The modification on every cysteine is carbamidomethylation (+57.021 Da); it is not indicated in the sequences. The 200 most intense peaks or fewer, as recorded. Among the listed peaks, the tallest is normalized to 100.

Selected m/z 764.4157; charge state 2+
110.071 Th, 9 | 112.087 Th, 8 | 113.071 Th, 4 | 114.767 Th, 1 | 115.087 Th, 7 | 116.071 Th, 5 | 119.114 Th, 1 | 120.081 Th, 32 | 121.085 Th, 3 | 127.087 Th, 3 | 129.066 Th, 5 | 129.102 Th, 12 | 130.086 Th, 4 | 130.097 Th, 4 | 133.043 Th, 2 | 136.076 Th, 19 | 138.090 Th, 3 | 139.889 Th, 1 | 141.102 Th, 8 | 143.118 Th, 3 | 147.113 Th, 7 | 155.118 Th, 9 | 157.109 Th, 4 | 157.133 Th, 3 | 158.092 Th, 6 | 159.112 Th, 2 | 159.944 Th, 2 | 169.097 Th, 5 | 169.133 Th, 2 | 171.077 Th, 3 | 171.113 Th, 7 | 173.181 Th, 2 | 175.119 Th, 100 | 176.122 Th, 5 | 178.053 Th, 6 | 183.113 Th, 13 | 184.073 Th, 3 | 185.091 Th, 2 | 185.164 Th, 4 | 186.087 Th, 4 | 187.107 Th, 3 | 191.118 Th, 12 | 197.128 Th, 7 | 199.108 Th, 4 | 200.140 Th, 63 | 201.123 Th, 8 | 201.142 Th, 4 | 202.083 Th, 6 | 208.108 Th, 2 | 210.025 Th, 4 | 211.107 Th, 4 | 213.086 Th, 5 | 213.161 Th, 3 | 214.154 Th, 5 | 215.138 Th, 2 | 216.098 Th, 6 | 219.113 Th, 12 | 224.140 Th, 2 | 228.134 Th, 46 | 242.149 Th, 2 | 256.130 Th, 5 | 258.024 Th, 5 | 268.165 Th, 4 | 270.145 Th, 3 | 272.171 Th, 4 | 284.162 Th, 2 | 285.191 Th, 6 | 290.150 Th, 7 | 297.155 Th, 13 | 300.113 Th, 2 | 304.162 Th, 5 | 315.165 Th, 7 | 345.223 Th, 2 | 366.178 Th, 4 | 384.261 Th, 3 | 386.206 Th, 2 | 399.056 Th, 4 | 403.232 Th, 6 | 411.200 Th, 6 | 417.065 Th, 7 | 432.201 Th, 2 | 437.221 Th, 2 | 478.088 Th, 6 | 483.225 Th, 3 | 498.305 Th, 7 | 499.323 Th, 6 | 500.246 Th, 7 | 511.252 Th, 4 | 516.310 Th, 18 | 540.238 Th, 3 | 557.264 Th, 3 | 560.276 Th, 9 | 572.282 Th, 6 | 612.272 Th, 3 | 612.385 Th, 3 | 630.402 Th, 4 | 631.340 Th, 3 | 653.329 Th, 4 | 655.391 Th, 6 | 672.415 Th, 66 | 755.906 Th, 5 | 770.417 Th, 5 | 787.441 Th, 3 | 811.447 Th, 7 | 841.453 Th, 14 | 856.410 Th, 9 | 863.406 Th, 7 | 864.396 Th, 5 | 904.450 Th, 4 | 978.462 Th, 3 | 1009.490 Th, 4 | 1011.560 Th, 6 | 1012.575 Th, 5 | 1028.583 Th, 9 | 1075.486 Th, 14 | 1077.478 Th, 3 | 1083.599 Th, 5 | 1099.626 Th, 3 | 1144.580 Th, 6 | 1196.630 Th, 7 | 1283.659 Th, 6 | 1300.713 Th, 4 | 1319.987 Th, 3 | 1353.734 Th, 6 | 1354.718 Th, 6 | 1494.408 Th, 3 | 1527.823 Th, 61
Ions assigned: 175.119 (y1), 304.162 (y2), 403.232 (y3), 672.415 (y5), 787.441 (y6), 1028.583 (y9), 1099.626 (y10), 1300.713 (y12), 228.134 (b2), 315.165 (b3), 500.246 (b5), 557.264 (b6), 856.410 (b9), 157.109 (y1-H2O), 158.092 (y1-NH3), 386.206 (y3-NH3), 655.391 (y5-NH3), 770.417 (y6-NH3), 841.453 (y7-NH3), 1011.560 (y9-NH3), 1196.630 (y11-NH3), 1283.659 (y12-NH3), 211.107 (b2-NH3), 297.155 (b3-H2O), 411.200 (b4-H2O), 483.225 (b5-NH3), 540.238 (b6-NH3), 653.329 (b7-NH3), 200.140 (a2), 755.906 (parent-NH3(2+)), 1527.823 (parent), 129.066 (internal AG), 143.118 (internal GI-CO), 171.113 (internal GI), 183.113 (internal LS-H2O), 184.073 (internal SN-H2O), 186.087 (internal NA), 201.123 (internal LS), 202.083 (internal SN), 242.149 (internal AGI), 498.305 (internal IRVE), 112.087 (imm. R-NH3), 176.122 (y1 isotope), 201.142 (a2 isotope)
Peptide candidates:
1. NLSNAGIADIRVER 99%
Mods: none
Precursor mass error: +0.2 ppm
Backbone bonds with an ion: 10 of 13
Protein: Small ribosomal subunit protein uS3 (rpsC, Q31L13)
Protein positions: 46-59
Stretches of unproven order: N1-L2, I7-A8, I10-R11

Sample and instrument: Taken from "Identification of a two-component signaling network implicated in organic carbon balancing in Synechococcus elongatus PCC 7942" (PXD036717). This one is from Synechococcus elongatus PCC 7942 = FACHB-805. Recorded for this sample: strain: PCC 7942; material: cells; genotype: sucrose export strain (CscB-SPS); extract: streptavidin-enriched biotinylated proteins; comparison: RpaA-APEX2 bait versus parent strain without fusion. For digestion, trypsin was used. Instrument = Q Exactive. The software merged each recognised isotope cluster into one peak at charge 1.